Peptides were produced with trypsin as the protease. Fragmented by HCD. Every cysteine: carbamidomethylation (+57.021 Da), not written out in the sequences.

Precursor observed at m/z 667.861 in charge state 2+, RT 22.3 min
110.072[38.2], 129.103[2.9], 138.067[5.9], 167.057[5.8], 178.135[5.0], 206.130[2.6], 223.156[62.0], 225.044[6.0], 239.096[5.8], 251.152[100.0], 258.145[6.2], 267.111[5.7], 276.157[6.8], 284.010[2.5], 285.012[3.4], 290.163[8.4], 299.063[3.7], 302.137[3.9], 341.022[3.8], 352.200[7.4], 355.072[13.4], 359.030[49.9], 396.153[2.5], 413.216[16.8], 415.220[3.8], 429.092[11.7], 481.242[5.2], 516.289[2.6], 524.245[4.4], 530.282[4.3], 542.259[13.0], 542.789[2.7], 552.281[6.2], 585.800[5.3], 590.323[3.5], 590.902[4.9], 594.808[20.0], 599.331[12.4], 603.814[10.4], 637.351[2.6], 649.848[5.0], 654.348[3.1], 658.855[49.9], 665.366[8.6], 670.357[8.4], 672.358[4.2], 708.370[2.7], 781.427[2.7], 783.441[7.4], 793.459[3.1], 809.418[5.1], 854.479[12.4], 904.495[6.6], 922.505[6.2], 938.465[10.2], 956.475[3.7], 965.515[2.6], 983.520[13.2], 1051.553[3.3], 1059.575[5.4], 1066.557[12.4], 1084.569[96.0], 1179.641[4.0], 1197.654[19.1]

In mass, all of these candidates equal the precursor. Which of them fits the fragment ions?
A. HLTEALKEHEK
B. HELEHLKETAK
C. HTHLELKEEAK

Candidate A: HLTEALKEHEK. Matched fragment ions of the b and y series: 20 for A, 4 for B and 3 for C.

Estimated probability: 0.99
Fragment matches:
  110.07 Imm-H
  129.10 y1-H2O
  223.16 a2
  251.15 b2
  258.15 y2-H2O
  267.11 internal-EH
  276.16 y2
  302.14 internal-TEA
  352.20 b3
  396.15 internal-EHE
  413.22 y3
  415.22 internal-LTEA
  481.24 b4
  524.25 y4-H2O
  530.28 b9^2
  542.26 y4
  542.79 y9^2
  552.28 b5
  585.80 b10-H2O^2
  590.32 y10-H2O^2
  594.81 b10^2
  599.33 y10^2
  658.86 parent-H2O^2
  665.37 b6
  670.36 y5
  783.44 y6
  793.46 b7
  854.48 y7
  904.50 b8-H2O
  922.51 b8
  965.52 y8-H2O
  983.52 y8
  1066.56 y9-H2O
  1084.57 y9
  1179.64 y10-H2O
  1197.65 y10